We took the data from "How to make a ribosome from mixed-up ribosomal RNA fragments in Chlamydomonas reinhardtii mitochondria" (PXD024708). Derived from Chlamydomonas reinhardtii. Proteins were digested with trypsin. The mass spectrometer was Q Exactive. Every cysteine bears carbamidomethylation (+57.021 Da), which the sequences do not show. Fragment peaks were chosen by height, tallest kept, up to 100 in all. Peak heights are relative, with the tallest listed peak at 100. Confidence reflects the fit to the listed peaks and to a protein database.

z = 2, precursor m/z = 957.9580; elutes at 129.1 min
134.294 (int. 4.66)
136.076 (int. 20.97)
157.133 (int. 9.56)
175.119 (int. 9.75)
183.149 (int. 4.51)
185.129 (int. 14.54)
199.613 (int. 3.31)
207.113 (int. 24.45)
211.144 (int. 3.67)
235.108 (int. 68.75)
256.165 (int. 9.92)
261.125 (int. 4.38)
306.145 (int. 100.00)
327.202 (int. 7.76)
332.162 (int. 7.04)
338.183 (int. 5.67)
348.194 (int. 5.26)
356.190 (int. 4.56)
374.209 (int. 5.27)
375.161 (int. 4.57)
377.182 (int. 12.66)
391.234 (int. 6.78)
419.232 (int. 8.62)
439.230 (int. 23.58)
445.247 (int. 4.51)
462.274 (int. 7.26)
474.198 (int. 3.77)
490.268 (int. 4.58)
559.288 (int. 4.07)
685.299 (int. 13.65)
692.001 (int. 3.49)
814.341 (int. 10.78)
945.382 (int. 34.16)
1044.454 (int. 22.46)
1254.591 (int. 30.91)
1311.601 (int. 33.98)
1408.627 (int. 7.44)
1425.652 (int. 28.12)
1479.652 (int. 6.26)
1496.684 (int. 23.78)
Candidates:
1. AYALANGPIVMEMDTYR: 99%
Modifications: none | Elemental formula: C84H131N21O26S2 | Calculated monoisotopic mass: 1913.9016 Da | Precursor error: -0.1 ppm | Explained intensity: 89% | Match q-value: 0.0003 | Protein: Pyruvate dehydrogenase E1 component subunit alpha (CHLRE_07g337650v5, A0A2K3DKC3) | Taxon: Chlamydomonas reinhardtii | Observed mass: 1913.901 Da | Order not shown by the fragments: A1-Y2, P8-I9, M13-D14
Peak annotations: Y immonium (136.076) | int AL-CO (157.133) | y1 (175.119) | int PI-CO (183.149) | int AL (185.129) | a2 (207.113) | int PI (211.144) | b2 (235.108) | int ALA (256.165) | b3 (306.145) | y2 (338.183) | int YAL (348.194) | a4 (391.234) | b4 (419.232) | y3 (439.230) | a5 (462.274) | b5 (490.268) | y5 (685.299) | y6 (814.341) | y7 (945.382) | y8 (1044.454) | y10 (1254.591) | y11 (1311.601) | y12-NH3 (1408.627) | y12 (1425.652) | y13-NH3 (1479.652) | y13 (1496.684)